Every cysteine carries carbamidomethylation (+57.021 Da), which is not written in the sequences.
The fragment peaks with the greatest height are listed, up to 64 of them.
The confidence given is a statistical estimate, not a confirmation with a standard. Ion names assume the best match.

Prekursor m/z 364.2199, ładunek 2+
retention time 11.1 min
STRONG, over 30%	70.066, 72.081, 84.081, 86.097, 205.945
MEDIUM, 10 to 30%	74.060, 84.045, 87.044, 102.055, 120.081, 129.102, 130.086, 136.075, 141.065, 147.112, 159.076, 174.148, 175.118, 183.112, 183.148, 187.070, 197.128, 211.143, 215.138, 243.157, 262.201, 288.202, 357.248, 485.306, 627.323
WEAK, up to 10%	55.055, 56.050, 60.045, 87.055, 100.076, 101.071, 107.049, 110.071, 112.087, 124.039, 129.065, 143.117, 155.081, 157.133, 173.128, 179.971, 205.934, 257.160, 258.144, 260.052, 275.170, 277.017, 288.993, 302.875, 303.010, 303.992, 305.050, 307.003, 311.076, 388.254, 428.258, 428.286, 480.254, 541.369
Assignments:
147.112 y1 +K
357.248 y3 +PL
428.286 y4 +A
541.369 y5 +I
187.070 b2 +GE
129.102 y1-H2O
130.086 y1-NH3
159.076 a2
70.066 immonium P
84.045 immonium E-H2O
84.081 immonium K-NH3
86.097 immonium L/I
102.055 immonium E
Putative peptide: GEIAPLK
Assignment confidence: fairly high, 90%
Mass error: -3.2 ppm | Matched intensity: 37% | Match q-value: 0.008 | From protein: Dystrophin (Dmd, P11531) | Location: 2976-2982 | Species: Mus musculus | Precursor neutral mass: 726.425 Da

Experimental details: The sample derives from Mus musculus. Sample conditions: treatment: anti-MCCA antibody pull-down. Digestion: trypsin. Spectra were acquired by HCD fragmentation; the instrument was Q Exactive.